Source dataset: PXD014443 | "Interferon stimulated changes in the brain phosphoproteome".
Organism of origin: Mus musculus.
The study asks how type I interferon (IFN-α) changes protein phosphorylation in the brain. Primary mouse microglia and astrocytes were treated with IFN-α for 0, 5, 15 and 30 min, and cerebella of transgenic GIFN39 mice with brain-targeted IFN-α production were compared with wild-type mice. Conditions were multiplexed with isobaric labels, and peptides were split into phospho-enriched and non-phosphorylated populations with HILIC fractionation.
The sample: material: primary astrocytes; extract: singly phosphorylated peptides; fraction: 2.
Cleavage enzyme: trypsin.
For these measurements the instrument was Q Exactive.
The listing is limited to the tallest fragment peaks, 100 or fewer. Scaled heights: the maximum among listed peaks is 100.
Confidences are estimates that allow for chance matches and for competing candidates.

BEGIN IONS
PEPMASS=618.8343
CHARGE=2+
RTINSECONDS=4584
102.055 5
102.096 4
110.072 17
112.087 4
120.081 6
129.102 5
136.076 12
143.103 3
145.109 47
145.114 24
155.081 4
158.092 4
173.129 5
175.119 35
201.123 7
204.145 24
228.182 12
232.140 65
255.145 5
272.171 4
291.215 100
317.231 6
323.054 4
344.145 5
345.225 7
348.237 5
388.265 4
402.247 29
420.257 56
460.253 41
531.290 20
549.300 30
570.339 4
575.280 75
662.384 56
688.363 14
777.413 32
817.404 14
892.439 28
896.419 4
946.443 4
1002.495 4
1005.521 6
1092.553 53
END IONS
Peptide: [iTRAQ4plex]-SIDDLEEK[iTRAQ4plex] (prob. 99%)
Mods: an iTRAQ 4-plex tag on the N-terminus and an iTRAQ 4-plex tag on K8
Share of listed intensity explained: 74%
Peak assignments: [(102.055, "immonium E"), (145.109, "cleaved tag"), (204.145, "a1"), (232.140, "b1"), (291.215, "y1"), (317.231, "a2"), (344.145, "internal IDD"), (345.225, "b2"), (402.247, "y2-H2O"), (420.257, "y2"), (460.253, "b3"), (531.290, "y3-H2O"), (549.300, "y3"), (575.280, "b4"), (662.384, "y4"), (688.363, "b5"), (777.413, "y5"), (817.404, "b6"), (892.439, "y6"), (946.443, "b7"), (1005.521, "y7")]